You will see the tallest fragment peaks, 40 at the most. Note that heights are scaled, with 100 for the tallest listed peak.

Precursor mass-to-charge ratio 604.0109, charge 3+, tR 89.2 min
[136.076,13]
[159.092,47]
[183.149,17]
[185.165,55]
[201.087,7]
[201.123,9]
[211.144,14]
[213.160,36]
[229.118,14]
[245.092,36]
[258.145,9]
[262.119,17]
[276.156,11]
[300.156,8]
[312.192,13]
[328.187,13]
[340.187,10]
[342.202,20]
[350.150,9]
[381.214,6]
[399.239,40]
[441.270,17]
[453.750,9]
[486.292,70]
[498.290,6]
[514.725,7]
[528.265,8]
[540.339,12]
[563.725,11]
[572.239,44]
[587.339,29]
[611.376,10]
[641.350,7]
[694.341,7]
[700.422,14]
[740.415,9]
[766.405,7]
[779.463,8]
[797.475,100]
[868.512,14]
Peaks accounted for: y2 at 276.156, y4 at 486.292, y5 at 587.339, y6 at 700.422, y7 at 797.475, y7 2+ at 399.239, y8 at 868.512, b2 at 213.160, b3 at 342.202, b4 at 441.270, b5 at 540.339, b6 at 611.376, b7 at 740.415, y2-H2O at 258.145, y7-H2O at 779.463, a2 at 185.165, int(PL-CO) at 183.149, int(AE) at 201.087, int(VE-CO) at 201.123, int(PL) at 211.144, int(VE) at 229.118, int(VAE) at 300.156, int(PLT) at 312.192, int(VEV) at 328.187, int(PIE) at 340.187
Best candidate: IVEVVAETTAPLTPIEK (confidence 0.99)
Theoretical neutral mass: 1809.0135 Da; Precursor mass error: -1.5 ppm; Share of listed intensity explained: 70%; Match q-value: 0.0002; Measured neutral mass: 1809.011 Da

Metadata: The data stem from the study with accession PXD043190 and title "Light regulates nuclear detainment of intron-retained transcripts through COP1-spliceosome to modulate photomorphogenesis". This one is from Arabidopsis thaliana. Cleaved with trypsin. These are HCD spectra acquired on Orbitrap Fusion.